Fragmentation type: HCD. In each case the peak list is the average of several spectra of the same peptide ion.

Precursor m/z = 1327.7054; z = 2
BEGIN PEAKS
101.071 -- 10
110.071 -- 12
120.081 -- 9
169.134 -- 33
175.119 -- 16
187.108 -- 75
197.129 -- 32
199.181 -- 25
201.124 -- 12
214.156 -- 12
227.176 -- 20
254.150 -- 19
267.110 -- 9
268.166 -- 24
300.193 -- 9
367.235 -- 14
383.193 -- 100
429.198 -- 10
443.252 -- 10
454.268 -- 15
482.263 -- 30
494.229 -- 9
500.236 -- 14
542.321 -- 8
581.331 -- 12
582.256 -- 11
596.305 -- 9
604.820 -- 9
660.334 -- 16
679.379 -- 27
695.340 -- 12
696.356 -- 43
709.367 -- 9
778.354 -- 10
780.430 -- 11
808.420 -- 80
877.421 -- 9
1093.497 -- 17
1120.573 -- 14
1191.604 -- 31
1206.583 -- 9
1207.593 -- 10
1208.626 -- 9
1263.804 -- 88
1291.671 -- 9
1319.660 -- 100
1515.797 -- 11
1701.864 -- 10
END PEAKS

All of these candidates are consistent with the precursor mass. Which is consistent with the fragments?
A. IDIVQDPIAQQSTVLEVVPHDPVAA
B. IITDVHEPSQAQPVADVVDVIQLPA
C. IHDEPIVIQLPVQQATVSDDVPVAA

Chosen: B (IITDVHEPSQAQPVADVVDVIQLPA). b and y ions matched to peaks: 0 for A, 13 for B and 0 for C.

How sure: 99%
Assignments: 187.108: y2, 300.193: y3, 227.176: b2, 443.252: b4, 542.321: b5, 679.379: b6, 808.420: b7, 1120.573: b10, 1191.604: b11, 1319.660: b12, 660.334: b12^2, 1515.797: b14, 1701.864: b16, 199.181: a2, 780.430: a7, 1291.671: a12, 169.134: internal PV-28, 197.129: internal PV, 267.110: internal HE, 268.166: internal PVA, 383.193: internal PVAD, 429.198: internal DVVD, 482.263: internal PVADV, 581.331: internal PVADVV, 101.071: imm Q, 110.071: imm H